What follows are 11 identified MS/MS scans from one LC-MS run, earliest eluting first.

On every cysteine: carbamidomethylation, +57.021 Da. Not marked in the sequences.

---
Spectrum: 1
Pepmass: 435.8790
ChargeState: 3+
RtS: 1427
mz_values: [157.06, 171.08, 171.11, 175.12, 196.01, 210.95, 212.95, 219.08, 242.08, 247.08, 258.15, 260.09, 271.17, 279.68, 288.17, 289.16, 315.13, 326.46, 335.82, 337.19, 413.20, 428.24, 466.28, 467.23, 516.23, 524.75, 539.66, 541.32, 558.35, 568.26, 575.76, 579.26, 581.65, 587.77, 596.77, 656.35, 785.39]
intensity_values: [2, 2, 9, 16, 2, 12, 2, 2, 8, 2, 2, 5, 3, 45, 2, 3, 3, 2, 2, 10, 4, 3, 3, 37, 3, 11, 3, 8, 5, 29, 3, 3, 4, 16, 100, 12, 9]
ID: LGADM(ox)EDLRNR
Conf.: 0.99
Matched intensity: 69%; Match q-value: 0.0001; Source protein: Apolipoprotein E (Apoe, P08226); Location: 114-124
Peak labels:
* 175.12 = y(1)
* 289.16 = y(2)
* 558.35 = y(4)
* 279.68 = y(4)++
* 337.19 = y(5)++
* 568.26 = y(9)++
* 596.77 = y(10)++
* 171.11 = b(2)
* 428.24 = y(3)-NH3
* 541.32 = y(4)-NH3
* 271.17 = y(4)-NH3++
* 656.35 = y(5)-NH3
* 785.39 = y(6)-NH3
* 587.77 = y(10)-H2O++

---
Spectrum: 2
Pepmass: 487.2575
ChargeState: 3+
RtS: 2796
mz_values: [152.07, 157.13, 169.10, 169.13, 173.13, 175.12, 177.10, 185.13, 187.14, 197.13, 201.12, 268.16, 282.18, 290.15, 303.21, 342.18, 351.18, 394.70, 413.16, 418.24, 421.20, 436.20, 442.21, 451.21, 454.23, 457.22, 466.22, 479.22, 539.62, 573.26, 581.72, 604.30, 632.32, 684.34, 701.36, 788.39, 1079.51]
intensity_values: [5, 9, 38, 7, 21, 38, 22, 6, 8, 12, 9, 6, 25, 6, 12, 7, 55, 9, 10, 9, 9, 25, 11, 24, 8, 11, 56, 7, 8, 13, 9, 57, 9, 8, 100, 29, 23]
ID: VPAIGSFSPGEDRK
Conf.: 0.99
Matched intensity: 60%; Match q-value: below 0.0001; Source protein: Myosin light chain kinase, smooth muscle (Mylk, Q6PDN3); Location: 348-361
Peak labels:
* 303.21 = y(2)
* 418.24 = y(3)
* 604.30 = y(5)
* 701.36 = y(6)
* 351.18 = y(6)++
* 788.39 = y(7)
* 394.70 = y(7)++
* 1079.51 = y(10)
* 632.32 = y(12)++
* 454.23 = y(13)+++
* 197.13 = b(2)
* 268.16 = b(3)
* 684.34 = y(6)-NH3
* 342.18 = y(6)-H2O++
* 169.13 = a(2)
* 157.13 = AI-CO internal
* 169.10 = PA internal
* 185.13 = AI internal
* 282.18 = PAI internal

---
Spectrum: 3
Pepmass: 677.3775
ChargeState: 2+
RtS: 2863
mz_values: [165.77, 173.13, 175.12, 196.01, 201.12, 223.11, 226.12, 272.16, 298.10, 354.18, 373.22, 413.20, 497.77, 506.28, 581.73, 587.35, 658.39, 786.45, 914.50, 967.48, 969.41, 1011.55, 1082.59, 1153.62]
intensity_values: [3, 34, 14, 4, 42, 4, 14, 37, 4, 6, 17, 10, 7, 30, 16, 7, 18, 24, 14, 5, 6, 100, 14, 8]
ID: SLAAPQQATLPTR
Conf.: 0.99
Matched intensity: 88%; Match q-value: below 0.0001; Source protein: Myosin light chain kinase, smooth muscle (Mylk, Q6PDN3); Location: 362-374
Peak labels:
* 175.12 = y(1)
* 373.22 = y(3)
* 587.35 = y(5)
* 658.39 = y(6)
* 786.45 = y(7)
* 914.50 = y(8)
* 1011.55 = y(9)
* 506.28 = y(9)++
* 1082.59 = y(10)
* 1153.62 = y(11)
* 201.12 = b(2)
* 272.16 = b(3)
* 497.77 = y(9)-NH3++
* 173.13 = a(2)
* 226.12 = PQ internal
* 354.18 = PQQ internal

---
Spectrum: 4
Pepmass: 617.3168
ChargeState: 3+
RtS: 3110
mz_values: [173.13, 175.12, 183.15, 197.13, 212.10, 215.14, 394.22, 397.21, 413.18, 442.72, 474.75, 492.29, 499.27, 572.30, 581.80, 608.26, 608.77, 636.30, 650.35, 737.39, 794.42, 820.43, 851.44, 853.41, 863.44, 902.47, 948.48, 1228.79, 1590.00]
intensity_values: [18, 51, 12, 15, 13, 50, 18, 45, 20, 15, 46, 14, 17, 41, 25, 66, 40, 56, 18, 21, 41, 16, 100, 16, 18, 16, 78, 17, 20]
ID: KQHPYTFPGGSGTVFAR
Conf.: 0.90
Matched intensity: 43%; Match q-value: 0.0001; Source protein: Polypeptide N-acetylgalactosaminyltransferase 2 (Galnt2, Q6PB93); Location: 362-378
Peak labels:
* 175.12 = y(1)
* 492.29 = y(4)
* 737.39 = y(7)
* 794.42 = y(8)
* 851.44 = y(9)
* 948.48 = y(10)
* 474.75 = y(10)++
* 394.22 = b(3)
* 442.72 = b(7)-H2O++
* 212.10 = PGG internal

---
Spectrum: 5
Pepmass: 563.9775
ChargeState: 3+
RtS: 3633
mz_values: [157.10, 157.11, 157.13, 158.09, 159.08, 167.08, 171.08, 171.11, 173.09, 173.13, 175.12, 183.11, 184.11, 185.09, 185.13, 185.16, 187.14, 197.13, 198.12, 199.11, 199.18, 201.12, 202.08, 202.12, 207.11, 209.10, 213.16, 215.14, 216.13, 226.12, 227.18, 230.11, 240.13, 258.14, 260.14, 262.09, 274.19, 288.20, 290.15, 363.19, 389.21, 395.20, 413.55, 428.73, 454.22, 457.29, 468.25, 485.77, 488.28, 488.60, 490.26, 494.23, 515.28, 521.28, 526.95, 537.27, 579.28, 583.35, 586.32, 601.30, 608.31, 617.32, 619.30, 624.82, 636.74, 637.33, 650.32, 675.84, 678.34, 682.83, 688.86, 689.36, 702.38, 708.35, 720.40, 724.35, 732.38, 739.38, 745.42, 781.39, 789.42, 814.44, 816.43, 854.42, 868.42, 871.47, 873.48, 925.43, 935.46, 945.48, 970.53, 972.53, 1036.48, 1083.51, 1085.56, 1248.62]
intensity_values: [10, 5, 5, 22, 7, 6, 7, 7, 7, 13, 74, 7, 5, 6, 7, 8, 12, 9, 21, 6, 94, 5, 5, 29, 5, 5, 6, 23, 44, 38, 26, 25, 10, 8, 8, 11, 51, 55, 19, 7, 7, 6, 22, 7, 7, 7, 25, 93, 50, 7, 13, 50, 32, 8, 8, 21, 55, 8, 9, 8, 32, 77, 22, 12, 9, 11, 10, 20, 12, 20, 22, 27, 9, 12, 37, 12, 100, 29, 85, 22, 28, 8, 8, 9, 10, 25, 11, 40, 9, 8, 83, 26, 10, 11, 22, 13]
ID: LLSKYDPQKEAELR
Conf.: 0.99
Matched intensity: 55%; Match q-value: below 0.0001; Source protein: Calponin-2 (Cnn2, Q08093); Location: 22-35
Peak labels:
* 175.12 = y(1)
* 288.20 = y(2)
* 488.28 = y(4)
* 617.32 = y(5)
* 745.42 = y(6)
* 873.48 = y(7)
* 970.53 = y(8)
* 485.77 = y(8)++
* 1085.56 = y(9)
* 1248.62 = y(10)
* 624.82 = y(10)++
* 688.86 = y(11)++
* 732.38 = y(12)++
* 227.18 = b(2)
* 720.40 = b(6)
* 637.33 = b(11)++
* 157.11 = y(1)-H2O
* 158.09 = y(1)-NH3
* 428.73 = y(7)-NH3++
* 702.38 = b(6)-H2O
* 199.18 = a(2)
* 173.13 = LS-CO internal
* 183.11 = LS-H2O internal
* 198.12 = PQ-CO internal
* 201.12 = LS internal
* 216.13 = SK internal
* 226.12 = PQ internal
* 240.13 = KE-H2O internal
* 258.14 = KE internal
* 494.23 = SKYD internal
* 689.36 = y(11)++ 13C

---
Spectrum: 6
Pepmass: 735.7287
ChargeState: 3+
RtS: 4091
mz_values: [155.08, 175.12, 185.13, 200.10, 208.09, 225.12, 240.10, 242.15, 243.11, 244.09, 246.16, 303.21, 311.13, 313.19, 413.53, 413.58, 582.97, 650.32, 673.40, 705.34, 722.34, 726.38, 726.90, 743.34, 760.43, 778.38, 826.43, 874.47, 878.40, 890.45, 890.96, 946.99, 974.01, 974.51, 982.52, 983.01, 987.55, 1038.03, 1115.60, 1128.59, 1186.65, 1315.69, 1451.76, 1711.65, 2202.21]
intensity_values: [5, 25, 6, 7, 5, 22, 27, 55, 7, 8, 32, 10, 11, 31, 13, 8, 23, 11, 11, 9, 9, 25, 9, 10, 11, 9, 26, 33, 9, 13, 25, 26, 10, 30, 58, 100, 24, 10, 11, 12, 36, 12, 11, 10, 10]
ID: LQALEAQHQAQLNSLQEKR
Conf.: 0.99
Matched intensity: 53%; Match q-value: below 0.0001; Source protein: Angiopoietin-4 (Angpt4, Q9WVH6); Location: 211-229
Peak labels:
* 175.12 = y(1)
* 303.21 = y(2)
* 673.40 = y(5)
* 760.43 = y(6)
* 874.47 = y(7)
* 987.55 = y(8)
* 1115.60 = y(9)
* 1186.65 = y(10)
* 1451.76 = y(12)
* 726.38 = y(12)++
* 890.45 = y(15)++
* 946.99 = y(16)++
* 982.52 = y(17)++
* 242.15 = b(2)
* 313.19 = b(3)
* 974.01 = y(17)-NH3++
* 1038.03 = y(18)-NH3++
* 225.12 = b(2)-NH3
* 185.13 = AL internal
* 200.10 = QA internal
* 890.96 = y(15)++ 13C

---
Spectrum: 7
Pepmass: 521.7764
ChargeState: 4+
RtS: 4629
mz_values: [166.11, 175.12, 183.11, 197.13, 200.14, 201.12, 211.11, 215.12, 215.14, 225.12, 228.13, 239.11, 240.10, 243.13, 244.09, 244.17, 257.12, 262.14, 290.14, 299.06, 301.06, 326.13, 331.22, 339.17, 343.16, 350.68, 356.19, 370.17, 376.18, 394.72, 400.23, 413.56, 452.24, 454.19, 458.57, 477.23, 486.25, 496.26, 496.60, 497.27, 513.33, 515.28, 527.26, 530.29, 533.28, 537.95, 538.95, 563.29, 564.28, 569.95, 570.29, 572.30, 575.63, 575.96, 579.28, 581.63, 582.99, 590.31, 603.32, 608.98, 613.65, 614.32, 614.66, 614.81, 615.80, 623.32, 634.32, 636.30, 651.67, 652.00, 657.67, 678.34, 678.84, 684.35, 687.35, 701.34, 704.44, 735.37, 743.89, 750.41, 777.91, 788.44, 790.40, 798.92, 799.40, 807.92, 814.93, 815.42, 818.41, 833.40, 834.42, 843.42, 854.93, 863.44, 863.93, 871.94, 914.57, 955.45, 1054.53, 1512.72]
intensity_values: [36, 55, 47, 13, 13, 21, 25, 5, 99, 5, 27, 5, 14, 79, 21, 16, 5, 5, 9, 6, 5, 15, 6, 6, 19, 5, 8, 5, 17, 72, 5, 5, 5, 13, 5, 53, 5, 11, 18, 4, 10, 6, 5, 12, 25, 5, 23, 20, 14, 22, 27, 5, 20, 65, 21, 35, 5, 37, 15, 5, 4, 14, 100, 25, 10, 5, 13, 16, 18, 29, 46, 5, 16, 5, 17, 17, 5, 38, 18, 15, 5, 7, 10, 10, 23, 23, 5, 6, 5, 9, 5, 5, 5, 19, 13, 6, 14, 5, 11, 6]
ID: LEVQQLQADRDSLQERR
Conf.: 0.99
Matched intensity: 55%; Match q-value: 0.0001; Source protein: Nestin (Nes, Q6P5H2); Location: 224-240
Peak labels:
* 175.12 = y(1)
* 331.22 = y(2)
* 166.11 = y(2)++
* 788.44 = y(6)
* 394.72 = y(6)++
* 452.24 = y(7)++
* 530.29 = y(8)++
* 623.32 = y(10)++
* 687.35 = y(11)++
* 458.57 = y(11)+++
* 743.89 = y(12)++
* 496.26 = y(12)+++
* 807.92 = y(13)++
* 538.95 = y(13)+++
* 871.94 = y(14)++
* 581.63 = y(14)+++
* 614.66 = y(15)+++
* 657.67 = y(16)+++
* 243.13 = b(2)
* 579.28 = y(9)-NH3++
* 614.32 = y(10)-H2O++
* 614.81 = y(10)-NH3++
* 678.34 = y(11)-H2O++
* 678.84 = y(11)-NH3++
* 735.37 = y(12)-NH3++
* 798.92 = y(13)-H2O++
* 799.40 = y(13)-NH3++
* 863.44 = y(14)-NH3++
* 225.12 = b(2)-H2O
* 215.14 = a(2)
* 183.11 = SL-H2O internal
* 200.14 = VQ-CO internal
* 201.12 = SL internal
* 228.13 = VQ internal
* 257.12 = QQ internal
* 356.19 = VQQ internal
* 496.60 = y(12)+++ 13C

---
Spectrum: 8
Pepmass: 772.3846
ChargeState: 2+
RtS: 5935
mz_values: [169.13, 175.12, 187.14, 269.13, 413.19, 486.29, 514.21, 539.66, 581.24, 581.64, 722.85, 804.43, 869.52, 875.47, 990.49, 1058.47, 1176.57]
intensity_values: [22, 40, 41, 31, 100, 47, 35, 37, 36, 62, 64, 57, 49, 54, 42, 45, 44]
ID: VPGNWDAPMTSAGLK
Conf.: 0.90
Matched intensity: 39%; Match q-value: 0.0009; Source protein: DnaJ homolog subfamily B member 6 (Dnajb6, O54946); Location: 327-341
Peak labels:
* 804.43 = y(8)
* 875.47 = y(9)
* 990.49 = y(10)
* 1176.57 = y(11)
* 722.85 = y(14)++
* 169.13 = a(2)
* 269.13 = PGN internal

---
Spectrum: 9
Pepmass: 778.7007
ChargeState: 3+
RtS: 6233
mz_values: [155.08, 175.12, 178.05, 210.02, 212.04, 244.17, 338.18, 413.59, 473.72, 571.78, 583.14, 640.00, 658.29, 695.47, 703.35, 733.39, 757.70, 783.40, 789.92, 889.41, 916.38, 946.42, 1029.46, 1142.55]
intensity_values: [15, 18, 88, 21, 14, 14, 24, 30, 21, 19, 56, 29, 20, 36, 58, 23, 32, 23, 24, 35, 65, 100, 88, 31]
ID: M(ox)RPEQEELVM(ox)LGADHVEYR
Conf.: 0.90
Matched intensity: 52%; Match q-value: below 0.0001; Source protein: Protein-tyrosine sulfotransferase 2 (Tpst2, O88856); Location: 44-62
Peak labels:
* 175.12 = y(1)
* 338.18 = y(2)
* 703.35 = y(5)
* 889.41 = y(7)
* 946.42 = y(8)
* 473.72 = y(8)++
* 658.29 = b(5)
* 916.38 = b(7)
* 1029.46 = b(8)
* 1142.55 = y(10)-CH4SO

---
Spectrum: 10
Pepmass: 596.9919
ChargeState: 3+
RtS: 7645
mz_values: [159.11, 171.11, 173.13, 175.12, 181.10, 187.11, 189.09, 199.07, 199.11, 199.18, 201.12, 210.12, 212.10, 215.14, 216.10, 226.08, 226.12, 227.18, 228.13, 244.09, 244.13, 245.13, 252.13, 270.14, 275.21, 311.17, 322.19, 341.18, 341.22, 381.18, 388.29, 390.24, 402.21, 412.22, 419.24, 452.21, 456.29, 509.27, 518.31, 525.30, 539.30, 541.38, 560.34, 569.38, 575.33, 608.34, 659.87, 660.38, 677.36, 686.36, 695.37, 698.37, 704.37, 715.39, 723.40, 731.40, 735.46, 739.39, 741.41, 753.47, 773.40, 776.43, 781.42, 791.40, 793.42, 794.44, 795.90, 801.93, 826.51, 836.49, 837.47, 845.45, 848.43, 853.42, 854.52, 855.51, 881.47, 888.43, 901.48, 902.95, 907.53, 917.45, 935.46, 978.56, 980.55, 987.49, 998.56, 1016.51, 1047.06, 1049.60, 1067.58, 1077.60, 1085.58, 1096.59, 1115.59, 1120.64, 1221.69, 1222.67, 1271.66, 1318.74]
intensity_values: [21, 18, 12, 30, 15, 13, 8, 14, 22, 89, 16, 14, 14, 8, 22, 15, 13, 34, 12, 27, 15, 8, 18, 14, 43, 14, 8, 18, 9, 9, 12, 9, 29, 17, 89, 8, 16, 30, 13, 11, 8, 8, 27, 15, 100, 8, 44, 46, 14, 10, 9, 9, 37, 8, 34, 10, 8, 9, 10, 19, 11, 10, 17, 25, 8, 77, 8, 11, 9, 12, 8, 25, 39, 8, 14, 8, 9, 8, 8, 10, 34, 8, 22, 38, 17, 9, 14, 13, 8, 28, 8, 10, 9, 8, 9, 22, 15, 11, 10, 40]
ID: VSIRLPSTSGSEGVPFR
Conf.: 0.99
Matched intensity: 36%; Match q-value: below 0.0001; Source protein: Ephrin type-A receptor 2 (Epha2, Q03145); Location: 892-908
Peak labels:
* 175.12 = y(1)
* 322.19 = y(2)
* 419.24 = y(3)
* 210.12 = y(3)++
* 518.31 = y(4)
* 575.33 = y(5)
* 704.37 = y(6)
* 791.40 = y(7)
* 848.43 = y(8)
* 935.46 = y(9)
* 801.93 = y(15)++
* 845.45 = y(16)++
* 187.11 = b(2)
* 456.29 = b(4)
* 569.38 = b(5)
* 753.47 = b(7)
* 854.52 = b(8)
* 998.56 = b(10)
* 1085.58 = b(11)
* 1271.66 = b(13)
* 402.21 = y(3)-NH3
* 686.36 = y(6)-H2O
* 773.40 = y(7)-H2O
* 917.45 = y(9)-H2O
* 793.42 = y(15)-NH3++
* 735.46 = b(7)-H2O
* 836.49 = b(8)-H2O
* 980.55 = b(10)-H2O
* 1067.58 = b(11)-H2O
* 677.36 = b(14)-NH3++
* 159.11 = a(2)
* 541.38 = a(5)
* 826.51 = a(8)

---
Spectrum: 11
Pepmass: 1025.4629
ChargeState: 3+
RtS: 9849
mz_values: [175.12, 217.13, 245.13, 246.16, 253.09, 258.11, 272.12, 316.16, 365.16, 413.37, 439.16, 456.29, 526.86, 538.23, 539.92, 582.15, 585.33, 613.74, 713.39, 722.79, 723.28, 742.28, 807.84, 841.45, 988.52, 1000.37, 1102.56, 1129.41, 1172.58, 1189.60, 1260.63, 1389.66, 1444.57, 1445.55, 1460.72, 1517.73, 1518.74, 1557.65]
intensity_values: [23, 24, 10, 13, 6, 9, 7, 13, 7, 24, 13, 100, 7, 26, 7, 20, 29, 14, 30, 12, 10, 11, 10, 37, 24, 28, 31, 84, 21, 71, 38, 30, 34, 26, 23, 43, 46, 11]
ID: DHGEVGM(ox)EEEPFALGAEASNFQQEPIAR
Conf.: 0.99
Matched intensity: 89%; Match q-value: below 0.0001; Source protein: Synaptopodin (Synpo, Q8CC35); Location: 641-668
Peak labels:
* 175.12 = y(1)
* 246.16 = y(2)
* 456.29 = y(4)
* 585.33 = y(5)
* 713.39 = y(6)
* 841.45 = y(7)
* 988.52 = y(8)
* 1102.56 = y(9)
* 1189.60 = y(10)
* 1260.63 = y(11)
* 1389.66 = y(12)
* 1460.72 = y(13)
* 1517.73 = y(14)
* 253.09 = b(2)
* 439.16 = b(4)
* 538.23 = b(5)
* 742.28 = b(7)
* 1000.37 = b(9)
* 1129.41 = b(10)
* 613.74 = b(11)++
* 1444.57 = b(13)
* 722.79 = b(13)++
* 1557.65 = b(14)
* 807.84 = b(15)++
* 1172.58 = y(10)-NH3
* 217.13 = PF-CO internal
* 245.13 = PF internal
* 258.11 = QE internal
* 316.16 = PFA internal
* 1518.74 = y(14) 13C

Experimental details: The sample derives from Mus musculus. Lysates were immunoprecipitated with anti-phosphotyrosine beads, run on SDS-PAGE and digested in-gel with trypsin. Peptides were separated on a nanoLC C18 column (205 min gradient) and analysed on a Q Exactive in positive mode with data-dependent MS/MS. Experimental condition: strain: conditionally immortalized mouse podocyte line; material: differentiated podocytes (cultured cells); treatment: dasatinib; dose: 2 µM; time: 1 h treatment; extract: phosphotyrosine immunoprecipitation, in-gel trypsin digest. Digestion of the proteins employed trypsin. The experiment used Q Exactive as its mass spectrometer.